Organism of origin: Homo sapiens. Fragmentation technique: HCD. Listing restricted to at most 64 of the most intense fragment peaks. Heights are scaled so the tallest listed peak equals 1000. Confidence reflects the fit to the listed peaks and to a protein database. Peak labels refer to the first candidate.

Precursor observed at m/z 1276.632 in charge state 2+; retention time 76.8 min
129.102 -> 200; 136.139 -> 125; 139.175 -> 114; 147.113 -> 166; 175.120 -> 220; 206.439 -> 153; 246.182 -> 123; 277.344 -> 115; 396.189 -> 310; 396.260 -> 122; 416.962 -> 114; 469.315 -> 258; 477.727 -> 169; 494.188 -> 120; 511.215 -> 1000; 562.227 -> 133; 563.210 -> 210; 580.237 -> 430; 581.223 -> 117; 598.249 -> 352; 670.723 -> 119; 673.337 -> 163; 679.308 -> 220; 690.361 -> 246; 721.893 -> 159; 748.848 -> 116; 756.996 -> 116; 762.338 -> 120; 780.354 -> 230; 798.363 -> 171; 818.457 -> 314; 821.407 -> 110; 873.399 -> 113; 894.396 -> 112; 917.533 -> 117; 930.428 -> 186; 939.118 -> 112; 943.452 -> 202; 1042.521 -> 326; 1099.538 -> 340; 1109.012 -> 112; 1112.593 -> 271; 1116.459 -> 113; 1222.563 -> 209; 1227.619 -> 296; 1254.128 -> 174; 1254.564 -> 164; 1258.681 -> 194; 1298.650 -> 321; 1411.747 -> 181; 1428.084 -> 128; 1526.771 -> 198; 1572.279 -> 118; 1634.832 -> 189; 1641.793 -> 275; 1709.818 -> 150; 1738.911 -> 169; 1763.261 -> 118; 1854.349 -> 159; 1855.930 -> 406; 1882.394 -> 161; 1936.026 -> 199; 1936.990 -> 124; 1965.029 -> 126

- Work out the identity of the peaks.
  147.113	y1
246.182	y2
690.361	y6
818.457	y7
1112.593	y9
1227.619	y10
1298.650	y11
1411.747	y12
1526.771	y13
1641.793	y14
821.407	y14 2+
1855.930	y16
396.189	b4
511.215	b5
598.249	b6
798.363	b8
129.102	y1-H2O
673.337	y6-NH3
1936.990	y17-H2O
494.188	b5-NH3
580.237	b6-H2O
581.223	b6-NH3
679.308	b7-H2O
780.354	b8-H2O

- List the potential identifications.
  {"[Gln->pyro-Glu]-QGLNDSVTLDDLADFFKQC[Carbamidomethyl]GVVK": 0.99}

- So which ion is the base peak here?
  At m/z 511.215 the ion is b5, which denotes the first 5 residues (QGLND), charge 1+.

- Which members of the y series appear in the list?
  y1, y2, y6, y7, y9, y10, y11, y12, y13, y14 and y16.

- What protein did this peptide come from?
  RNA-binding protein EWS (EWSR1, Q01844), residues 366 to 388.

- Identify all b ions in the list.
  b4, b5, b6 and b8.